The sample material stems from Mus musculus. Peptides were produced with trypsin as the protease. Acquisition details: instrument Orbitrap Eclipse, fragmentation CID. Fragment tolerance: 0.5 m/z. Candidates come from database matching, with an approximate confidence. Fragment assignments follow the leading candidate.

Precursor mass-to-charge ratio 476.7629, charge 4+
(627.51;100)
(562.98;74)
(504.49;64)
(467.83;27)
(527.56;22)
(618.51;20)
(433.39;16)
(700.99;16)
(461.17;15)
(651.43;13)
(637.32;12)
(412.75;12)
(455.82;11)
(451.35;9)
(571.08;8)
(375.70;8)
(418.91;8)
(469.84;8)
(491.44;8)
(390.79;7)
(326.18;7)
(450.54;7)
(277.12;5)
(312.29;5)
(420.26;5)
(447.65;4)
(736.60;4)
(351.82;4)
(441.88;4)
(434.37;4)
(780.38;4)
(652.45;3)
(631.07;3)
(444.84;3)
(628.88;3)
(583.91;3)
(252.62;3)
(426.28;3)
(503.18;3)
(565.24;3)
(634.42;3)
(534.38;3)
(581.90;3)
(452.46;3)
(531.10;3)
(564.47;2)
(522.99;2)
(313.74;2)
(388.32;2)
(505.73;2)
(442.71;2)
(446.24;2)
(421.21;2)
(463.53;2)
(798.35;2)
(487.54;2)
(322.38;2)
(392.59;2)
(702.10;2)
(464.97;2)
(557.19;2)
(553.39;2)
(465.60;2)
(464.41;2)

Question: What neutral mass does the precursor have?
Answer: 1903.022 Da [(m/z − 1.00728) × 4].

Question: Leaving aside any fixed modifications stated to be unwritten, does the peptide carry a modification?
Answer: Yes. Modification(s): a TMTpro tag on the N-terminus and a TMTpro tag on K11.

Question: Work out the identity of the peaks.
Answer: y1 +K[+304.2071] (451.35) | y6²⁺ (527.56) | y7²⁺ +A (562.98) | y8²⁺ +E (627.51) | y9²⁺ +F (700.99) | y9³⁺ (467.83) | b2 +[+304.2071]-QA (504.49) | b3 +F (651.43) | b4 +E (780.38) | y8-H2O²⁺ (618.51) | b1 or y1-H2O (433.39) | y1+i (452.46) | b3+i (652.45)

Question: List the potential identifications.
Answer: [+304.2071]-QAFEADVHHNK[+304.2071]
Confidence in the match: almost certain
Next best: none

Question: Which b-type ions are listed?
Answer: b2, b3 and b4.

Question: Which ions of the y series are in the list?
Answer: y1, y6, y7, y8 and y9.